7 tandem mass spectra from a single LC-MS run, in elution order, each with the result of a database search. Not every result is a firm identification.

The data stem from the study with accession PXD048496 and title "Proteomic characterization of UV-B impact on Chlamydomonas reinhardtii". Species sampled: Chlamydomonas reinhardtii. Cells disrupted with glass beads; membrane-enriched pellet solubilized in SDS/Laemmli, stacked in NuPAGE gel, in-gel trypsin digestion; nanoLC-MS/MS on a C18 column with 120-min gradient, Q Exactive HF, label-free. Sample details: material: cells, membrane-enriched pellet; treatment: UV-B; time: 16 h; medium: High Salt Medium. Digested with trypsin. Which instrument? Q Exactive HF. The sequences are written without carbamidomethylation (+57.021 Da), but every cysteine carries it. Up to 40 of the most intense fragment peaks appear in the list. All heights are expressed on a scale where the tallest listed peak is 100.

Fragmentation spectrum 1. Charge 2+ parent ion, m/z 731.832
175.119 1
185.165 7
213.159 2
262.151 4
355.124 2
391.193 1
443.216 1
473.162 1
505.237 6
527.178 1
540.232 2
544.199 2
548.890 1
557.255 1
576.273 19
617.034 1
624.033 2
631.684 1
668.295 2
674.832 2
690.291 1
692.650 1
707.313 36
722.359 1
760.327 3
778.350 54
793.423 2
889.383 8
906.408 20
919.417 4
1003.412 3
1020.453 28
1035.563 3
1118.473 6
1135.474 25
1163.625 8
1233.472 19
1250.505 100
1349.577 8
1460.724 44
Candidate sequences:
#1 LVDDNQAMANESR (very high)
Peaks accounted for:
  175.119 y1
  185.165 a2
  213.159 b2
  262.151 y2
  391.193 y3
  443.216 b4
  473.162 DDNQ internal
  505.237 y4
  540.232 b5-NH3
  557.255 b5
  576.273 y5
  690.291 y6-NH3
  707.313 y6
  778.350 y7
  889.383 y8-NH3
  906.408 y8
  1020.453 y9
  1135.474 y10
  1233.472 y11-NH3
  1250.505 y11
  1349.577 y12

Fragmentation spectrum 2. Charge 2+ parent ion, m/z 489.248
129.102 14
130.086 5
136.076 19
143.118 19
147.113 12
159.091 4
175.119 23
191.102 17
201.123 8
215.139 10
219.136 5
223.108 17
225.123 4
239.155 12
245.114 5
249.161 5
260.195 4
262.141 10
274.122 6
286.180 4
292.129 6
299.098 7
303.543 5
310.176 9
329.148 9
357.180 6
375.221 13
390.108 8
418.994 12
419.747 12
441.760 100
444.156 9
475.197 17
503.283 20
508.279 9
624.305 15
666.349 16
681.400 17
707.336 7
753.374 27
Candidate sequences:
#1 (-17.03)-QLSYQIDK (high)
Peaks accounted for:
  129.102 y1-H2O
  130.086 y1-NH3
  136.076 Imm-Y
  147.113 y1
  225.123 b2
  245.114 y2-NH3
  262.141 y2
  357.180 QID internal
  375.221 y3
  503.283 y4
  666.349 y5
  753.374 y6

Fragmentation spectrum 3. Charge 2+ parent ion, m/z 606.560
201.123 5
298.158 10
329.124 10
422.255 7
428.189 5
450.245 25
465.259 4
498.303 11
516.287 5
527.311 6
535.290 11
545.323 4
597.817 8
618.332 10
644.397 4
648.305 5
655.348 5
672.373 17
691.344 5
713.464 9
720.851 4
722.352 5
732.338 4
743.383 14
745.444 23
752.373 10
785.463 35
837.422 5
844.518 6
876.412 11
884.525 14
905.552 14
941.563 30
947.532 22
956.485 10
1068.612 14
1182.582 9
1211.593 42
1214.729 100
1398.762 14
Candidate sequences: unidentified

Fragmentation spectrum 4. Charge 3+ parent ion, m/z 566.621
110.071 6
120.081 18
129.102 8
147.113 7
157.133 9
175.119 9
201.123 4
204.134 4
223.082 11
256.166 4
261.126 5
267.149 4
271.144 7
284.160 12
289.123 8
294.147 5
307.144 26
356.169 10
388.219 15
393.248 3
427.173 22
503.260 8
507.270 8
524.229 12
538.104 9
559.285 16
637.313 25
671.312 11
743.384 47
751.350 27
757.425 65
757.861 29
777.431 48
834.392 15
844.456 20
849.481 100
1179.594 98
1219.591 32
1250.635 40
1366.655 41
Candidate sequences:
#1 LAFFDRPYQGPVCK (high)
Peaks accounted for:
  120.081 Imm-F
  129.102 y1-H2O
  147.113 y1
  157.133 a2
  307.144 y2
  503.260 y4
  671.312 y6-NH3
  1219.591 y10
  1366.655 y11

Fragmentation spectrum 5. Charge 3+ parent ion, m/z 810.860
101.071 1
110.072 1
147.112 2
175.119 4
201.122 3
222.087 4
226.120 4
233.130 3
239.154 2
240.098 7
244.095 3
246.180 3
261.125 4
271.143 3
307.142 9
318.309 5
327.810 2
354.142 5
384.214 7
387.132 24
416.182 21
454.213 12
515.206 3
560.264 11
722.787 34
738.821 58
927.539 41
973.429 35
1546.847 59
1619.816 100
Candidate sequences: none found

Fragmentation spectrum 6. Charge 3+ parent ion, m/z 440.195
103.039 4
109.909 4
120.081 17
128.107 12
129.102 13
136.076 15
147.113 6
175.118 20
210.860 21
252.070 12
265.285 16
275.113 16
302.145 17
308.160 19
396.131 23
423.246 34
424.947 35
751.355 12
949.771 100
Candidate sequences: no peptide assigned

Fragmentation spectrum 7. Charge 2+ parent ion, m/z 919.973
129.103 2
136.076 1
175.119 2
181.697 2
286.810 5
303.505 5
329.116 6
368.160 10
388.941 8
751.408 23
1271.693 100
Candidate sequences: unidentified